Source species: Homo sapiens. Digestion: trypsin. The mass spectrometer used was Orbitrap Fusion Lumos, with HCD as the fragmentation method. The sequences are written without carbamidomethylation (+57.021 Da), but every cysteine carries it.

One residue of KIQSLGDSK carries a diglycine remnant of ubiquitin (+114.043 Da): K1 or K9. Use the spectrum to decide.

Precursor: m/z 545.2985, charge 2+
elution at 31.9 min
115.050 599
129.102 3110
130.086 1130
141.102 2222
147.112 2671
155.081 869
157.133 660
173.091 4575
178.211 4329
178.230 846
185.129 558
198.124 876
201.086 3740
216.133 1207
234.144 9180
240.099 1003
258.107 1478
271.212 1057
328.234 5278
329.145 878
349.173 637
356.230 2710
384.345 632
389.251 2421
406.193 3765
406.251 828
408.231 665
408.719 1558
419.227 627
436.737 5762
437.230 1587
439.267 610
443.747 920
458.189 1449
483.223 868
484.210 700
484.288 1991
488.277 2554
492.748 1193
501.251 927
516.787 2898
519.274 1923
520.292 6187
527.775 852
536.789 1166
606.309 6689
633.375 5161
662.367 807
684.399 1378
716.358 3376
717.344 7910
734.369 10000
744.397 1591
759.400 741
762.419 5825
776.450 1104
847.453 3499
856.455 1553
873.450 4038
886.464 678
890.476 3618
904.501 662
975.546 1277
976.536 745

Take y2 at 234.144, y6 at 606.309 and y7 at 734.369: this evidence fits K1 and not K9. The site is K1, that is, K(gg)IQSLGDSK.

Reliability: 99%
Assignments: 147.112 y1, 234.144 y2, 349.173 y3, 406.193 y4, 519.274 y5, 606.309 y6, 734.369 y7, 847.453 y8, 356.230 b2, 484.288 b3, 684.399 b5, 856.455 b7, 129.102 y1-H2O, 130.086 y1-NH3, 216.133 y2-H2O, 716.358 y7-H2O, 717.344 y7-NH3, 328.234 a2, 536.789 precursor-NH3^2